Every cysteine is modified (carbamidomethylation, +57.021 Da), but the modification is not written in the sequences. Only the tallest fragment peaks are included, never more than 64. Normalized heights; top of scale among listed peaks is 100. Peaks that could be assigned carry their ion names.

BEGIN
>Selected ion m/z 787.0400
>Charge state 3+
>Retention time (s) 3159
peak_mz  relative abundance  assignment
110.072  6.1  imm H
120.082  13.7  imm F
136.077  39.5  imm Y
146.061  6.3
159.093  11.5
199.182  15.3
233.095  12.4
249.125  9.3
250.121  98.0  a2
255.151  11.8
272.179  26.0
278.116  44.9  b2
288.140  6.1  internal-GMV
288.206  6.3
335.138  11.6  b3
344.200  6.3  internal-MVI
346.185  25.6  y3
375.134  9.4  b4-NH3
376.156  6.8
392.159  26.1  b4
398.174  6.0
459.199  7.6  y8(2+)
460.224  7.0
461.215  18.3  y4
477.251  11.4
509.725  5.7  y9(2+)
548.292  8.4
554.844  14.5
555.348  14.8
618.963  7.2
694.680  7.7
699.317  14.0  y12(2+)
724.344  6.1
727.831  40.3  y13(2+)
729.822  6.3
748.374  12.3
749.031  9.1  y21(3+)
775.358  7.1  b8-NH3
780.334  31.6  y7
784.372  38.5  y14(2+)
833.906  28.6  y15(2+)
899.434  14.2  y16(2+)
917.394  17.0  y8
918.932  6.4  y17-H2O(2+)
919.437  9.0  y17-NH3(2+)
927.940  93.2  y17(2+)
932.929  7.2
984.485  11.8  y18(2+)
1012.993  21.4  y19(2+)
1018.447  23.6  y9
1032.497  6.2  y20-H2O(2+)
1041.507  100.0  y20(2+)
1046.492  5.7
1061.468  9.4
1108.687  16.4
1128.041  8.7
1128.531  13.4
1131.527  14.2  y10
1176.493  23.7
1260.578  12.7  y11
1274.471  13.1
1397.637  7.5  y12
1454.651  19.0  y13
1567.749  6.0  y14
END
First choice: NYGGIGMVIGHEITHGFDDNGR
Certainty: very high, 99%
Runners-up: none
Modifications: none
Elemental formula: C101H151N31O33S
Precursor error: +7.2 ppm
Matched intensity: 74%
Bonds covered: 17 of 21
Precursor neutral mass: 2358.098 Da

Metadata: Sample source (organism): Homo sapiens. Fragmentation was carried out by HCD.